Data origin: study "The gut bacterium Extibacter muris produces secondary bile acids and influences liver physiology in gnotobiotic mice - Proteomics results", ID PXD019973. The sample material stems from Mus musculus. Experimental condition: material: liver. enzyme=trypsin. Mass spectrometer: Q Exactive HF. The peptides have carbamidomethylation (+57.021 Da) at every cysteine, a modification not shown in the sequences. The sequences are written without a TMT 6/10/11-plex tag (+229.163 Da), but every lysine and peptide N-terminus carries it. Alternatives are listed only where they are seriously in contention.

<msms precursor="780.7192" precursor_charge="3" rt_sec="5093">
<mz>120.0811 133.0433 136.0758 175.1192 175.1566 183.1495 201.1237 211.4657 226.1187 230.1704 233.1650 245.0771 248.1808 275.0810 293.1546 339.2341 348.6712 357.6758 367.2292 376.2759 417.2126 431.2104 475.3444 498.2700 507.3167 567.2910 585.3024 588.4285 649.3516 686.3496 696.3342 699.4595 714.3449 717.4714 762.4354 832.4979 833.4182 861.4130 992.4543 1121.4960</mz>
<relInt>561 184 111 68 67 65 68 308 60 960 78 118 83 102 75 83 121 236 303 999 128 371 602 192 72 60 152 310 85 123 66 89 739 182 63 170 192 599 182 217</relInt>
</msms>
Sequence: HMSEFMECNLDELVK - firm
Mods: only the fixed ones
Molecular formula: C95[13C]8H164N22[15N]2O31S3
Error: -0.3 ppm
Matched intensity: 86%
Bonds covered: 12 of 14
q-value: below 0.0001
Protein match: Proteasome subunit alpha type-1 (Psma1, Q9R1P4)
Organism: Mus musculus
Measured neutral mass: 2339.136 Da
Annotated peaks: 120.0811 [Imm-F] | 133.0433 [Imm-C(cam)] | 230.1704 [intact tag] | 245.0771 [int. DE] | 275.0810 [int. CN] | 293.1546 [b3++] | 339.2341 [a1] | 348.6712 [b4-H2O++] | 357.6758 [b4++] | 367.2292 [b1] | 376.2759 [y1] | 431.2104 [b5++] | 475.3444 [y2] | 498.2700 [b2] | 567.2910 [b3-H2O] | 585.3024 [b3] | 588.4285 [y3] | 686.3496 [a4] | 696.3342 [b4-H2O] | 699.4595 [y4-H2O] | 714.3449 [b4] | 717.4714 [y4] | 832.4979 [y5] | 833.4182 [a5] | 861.4130 [b5] | 992.4543 [b6] | 1121.4960 [b7]